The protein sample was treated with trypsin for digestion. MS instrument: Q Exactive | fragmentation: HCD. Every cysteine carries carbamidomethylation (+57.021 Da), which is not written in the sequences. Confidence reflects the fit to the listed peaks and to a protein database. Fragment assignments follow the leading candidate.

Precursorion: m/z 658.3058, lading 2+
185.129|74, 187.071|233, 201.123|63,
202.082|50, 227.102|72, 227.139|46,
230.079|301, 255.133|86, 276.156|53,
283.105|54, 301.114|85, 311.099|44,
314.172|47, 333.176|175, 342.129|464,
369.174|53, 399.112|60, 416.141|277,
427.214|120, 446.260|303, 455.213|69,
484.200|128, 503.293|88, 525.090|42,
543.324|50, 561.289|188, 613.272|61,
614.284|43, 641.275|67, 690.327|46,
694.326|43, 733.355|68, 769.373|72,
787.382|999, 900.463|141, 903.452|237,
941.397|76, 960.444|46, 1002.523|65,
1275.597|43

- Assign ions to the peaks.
  y(2) +EK = 276.16 | y(3) +G = 333.18 | y(4) +L = 446.26 | y(5) +D = 561.29 | y(6) +E = 690.33 | y(7) +P = 787.38 | y(8) +L = 900.46 | b(2) +DA = 187.07 | b(3) +N = 301.11 | b(4) +D = 416.14 | y(7)-H2O = 769.37 | b(3)-H2O = 283.11 | b(4)-NH3 = 399.11 | internal ND-CO = 202.08 | internal PE = 227.10 | internal ND = 230.08 | internal PED = 342.13 | internal DLPE = 455.21 | internal PEDLGE = 641.28

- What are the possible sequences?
  DANDLPEDLGEK 0.99

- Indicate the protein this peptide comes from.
  Plasma membrane ATPase (LMXM_18_1520, E9ART6), residues 556 to 567.

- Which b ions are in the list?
  b2, b3 and b4.

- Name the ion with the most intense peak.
  At m/z 787.382 the ion is y(7), which denotes the last 7 residues (PEDLGEK), charge 1+.